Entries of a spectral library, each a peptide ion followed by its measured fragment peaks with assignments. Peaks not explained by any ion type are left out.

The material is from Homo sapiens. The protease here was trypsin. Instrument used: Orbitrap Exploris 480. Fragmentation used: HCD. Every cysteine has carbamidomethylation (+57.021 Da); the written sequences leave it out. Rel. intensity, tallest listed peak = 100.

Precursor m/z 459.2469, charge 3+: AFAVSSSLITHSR
110.07	22	H immonium
120.08	100	F immonium
175.12	30	y1
191.12	49	a2
219.11	25	b2
399.20	23	y3
500.25	26	y4
613.34	22	y5
813.45	10	y7
900.48	13	y8
987.52	21	y9
Estimated probability: 0.98